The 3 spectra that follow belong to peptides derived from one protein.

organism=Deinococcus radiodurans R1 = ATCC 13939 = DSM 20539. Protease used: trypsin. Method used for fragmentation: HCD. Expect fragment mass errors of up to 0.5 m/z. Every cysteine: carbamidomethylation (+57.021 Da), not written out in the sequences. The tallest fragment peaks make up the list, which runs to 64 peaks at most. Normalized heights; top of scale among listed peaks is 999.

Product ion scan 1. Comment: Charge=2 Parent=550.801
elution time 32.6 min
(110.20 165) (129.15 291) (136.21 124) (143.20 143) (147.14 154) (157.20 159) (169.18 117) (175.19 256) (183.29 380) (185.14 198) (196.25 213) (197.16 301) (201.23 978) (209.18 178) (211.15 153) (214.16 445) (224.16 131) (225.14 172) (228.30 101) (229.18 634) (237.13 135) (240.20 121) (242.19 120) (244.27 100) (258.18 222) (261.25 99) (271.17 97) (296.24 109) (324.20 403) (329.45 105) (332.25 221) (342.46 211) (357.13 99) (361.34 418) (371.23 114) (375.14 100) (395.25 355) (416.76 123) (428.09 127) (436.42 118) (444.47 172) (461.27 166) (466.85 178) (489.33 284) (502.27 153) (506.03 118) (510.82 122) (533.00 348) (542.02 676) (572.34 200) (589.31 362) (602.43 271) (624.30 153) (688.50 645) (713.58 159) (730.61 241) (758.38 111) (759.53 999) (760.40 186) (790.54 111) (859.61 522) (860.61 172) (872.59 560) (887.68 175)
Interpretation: EVIAVQEANK (prob. 99%)
Fragment assignments: 147.14 y(1), 261.25 y(2), 332.25 y(3), 461.27 y(4), 589.31 y(5), 688.50 y(6), 759.53 y(7), 872.59 y(8), 229.18 b(2), 129.15 y(1)-H2O, 244.27 y(2)-NH3, 572.34 y(5)-NH3, 211.15 b(2)-H2O, 324.20 b(3)-H2O, 395.25 b(4)-H2O, 201.23 a(2), 542.02 precursor-H2O^2+, 760.40 y(7) 13C

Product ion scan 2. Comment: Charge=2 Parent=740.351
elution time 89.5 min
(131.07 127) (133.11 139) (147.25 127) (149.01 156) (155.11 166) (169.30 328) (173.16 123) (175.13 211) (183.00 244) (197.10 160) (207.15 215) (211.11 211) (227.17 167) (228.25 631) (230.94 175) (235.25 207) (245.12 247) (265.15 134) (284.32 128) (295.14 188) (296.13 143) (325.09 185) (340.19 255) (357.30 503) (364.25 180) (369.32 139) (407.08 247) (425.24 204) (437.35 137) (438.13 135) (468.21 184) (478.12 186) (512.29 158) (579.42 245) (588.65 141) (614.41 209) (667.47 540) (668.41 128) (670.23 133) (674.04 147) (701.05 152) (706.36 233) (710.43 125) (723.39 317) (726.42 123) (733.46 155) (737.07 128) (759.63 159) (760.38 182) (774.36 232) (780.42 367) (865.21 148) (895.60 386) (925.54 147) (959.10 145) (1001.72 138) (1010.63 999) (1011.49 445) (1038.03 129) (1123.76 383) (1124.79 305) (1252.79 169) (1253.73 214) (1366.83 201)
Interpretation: LNELDDLFESER (prob. 99%)
Fragment assignments: 175.13 y(1), 667.47 y(5), 780.42 y(6), 895.60 y(7), 1010.63 y(8), 1123.76 y(9), 1252.79 y(10), 1366.83 y(11), 228.25 b(2), 357.30 b(3), 211.11 b(2)-NH3, 340.19 b(3)-NH3, 668.41 y(5) 13C, 1011.49 y(8) 13C, 1124.79 y(9) 13C

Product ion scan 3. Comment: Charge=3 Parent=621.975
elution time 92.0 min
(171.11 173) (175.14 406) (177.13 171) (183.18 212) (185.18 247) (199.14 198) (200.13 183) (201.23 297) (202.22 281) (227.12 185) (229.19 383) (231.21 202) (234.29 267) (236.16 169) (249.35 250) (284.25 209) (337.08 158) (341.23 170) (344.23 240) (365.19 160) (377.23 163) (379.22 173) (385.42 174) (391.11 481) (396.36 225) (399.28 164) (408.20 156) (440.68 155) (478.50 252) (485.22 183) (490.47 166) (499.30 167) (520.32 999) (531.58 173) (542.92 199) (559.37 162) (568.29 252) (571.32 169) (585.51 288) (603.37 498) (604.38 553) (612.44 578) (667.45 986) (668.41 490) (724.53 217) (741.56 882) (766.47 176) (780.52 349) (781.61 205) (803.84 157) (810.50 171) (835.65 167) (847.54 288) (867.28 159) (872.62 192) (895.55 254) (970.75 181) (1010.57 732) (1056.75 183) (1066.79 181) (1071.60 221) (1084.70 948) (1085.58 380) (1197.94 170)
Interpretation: IDRLNELDDLFESER (prob. 99%)
Fragment assignments: 175.14 y(1), 520.32 y(4), 667.45 y(5), 780.52 y(6), 895.55 y(7), 1010.57 y(8), 229.19 b(2), 385.42 b(3), 612.44 b(5), 741.56 b(6), 1084.70 b(9), 542.92 b(9)^2+, 724.53 b(6)-NH3, 201.23 a(2), 668.41 y(5) 13C, 781.61 y(6) 13C, 1085.58 b(9) 13C

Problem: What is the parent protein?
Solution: Small ribosomal subunit protein uS2 (rpsB, Q9RU79).

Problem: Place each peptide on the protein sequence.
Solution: IDRLNELDDLFESER (111-125), LNELDDLFESER (114-125), EVIAVQEANK (169-178).

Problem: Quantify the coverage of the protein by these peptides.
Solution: 25 of 264 residues, which is 9%.